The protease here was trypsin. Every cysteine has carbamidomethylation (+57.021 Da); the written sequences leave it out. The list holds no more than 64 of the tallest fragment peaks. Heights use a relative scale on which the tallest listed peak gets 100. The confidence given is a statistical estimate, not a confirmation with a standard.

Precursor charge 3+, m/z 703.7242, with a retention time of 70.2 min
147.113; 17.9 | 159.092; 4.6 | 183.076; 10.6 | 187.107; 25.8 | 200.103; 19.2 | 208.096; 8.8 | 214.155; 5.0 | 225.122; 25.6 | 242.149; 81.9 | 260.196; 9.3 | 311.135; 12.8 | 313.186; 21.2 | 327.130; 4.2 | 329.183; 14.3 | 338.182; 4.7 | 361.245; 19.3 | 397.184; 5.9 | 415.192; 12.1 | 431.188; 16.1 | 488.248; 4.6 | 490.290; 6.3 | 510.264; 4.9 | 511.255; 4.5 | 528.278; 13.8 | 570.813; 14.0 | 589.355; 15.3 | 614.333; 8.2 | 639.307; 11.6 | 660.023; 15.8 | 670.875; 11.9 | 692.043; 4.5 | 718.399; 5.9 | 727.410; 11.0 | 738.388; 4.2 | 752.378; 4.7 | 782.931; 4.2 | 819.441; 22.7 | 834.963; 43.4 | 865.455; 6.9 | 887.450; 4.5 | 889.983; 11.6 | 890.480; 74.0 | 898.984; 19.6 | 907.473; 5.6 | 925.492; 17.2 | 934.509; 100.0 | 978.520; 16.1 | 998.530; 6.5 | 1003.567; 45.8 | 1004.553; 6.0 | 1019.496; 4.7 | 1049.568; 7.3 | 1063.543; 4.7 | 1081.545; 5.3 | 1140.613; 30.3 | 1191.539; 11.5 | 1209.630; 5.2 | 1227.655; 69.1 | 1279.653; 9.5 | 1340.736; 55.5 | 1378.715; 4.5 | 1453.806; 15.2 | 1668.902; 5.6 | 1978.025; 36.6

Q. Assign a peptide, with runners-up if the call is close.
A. {"IQAQSQIISHLATEVETLK": "99%"}

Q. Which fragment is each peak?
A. 934.509 is y17++; 242.149 is b2+; 890.480 is y8+; 1227.655 is y11+; 1340.736 is y12+; 1003.567 is y9+; 834.963 is y15++; 1140.613 is y10+; 225.122 is b2-NH3+; 819.441 is y7+; 313.186 is b3+; 898.984 is y16++; 361.245 is y3+; 200.103 is internal QA; 147.113 is y1+; 925.492 is b17++; 589.355 is y5+; 1453.806 is y13+; 329.183 is internal SQI; 570.813 is y10++; 528.278 is b5+; 415.192 is internal QAQS; 670.875 is y12++; 639.307 is b6-NH3+; 889.983 is y16-H2O++; 727.410 is y13++; 260.196 is y2+; 614.333 is y11++; 998.530 is y18++; 490.290 is y4+; 718.399 is y6+; 1668.902 is y15+; 1209.630 is y11-H2O+; 214.155 is a2+; 510.264 is b5-H2O+; 338.182 is internal ISH; 511.255 is b5-NH3+; 782.931 is y14-NH3++

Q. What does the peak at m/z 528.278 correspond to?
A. The ion observed at m/z 528.278 is b5+. It represents the first 5 residues (IQAQS), charge 1+.

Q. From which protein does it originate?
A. Coronin (SMACR_02227, A0A8S8ZN49), residues 570 to 588.

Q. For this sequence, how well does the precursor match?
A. We calculate m/z 703.7232, so the error is +1.4 ppm.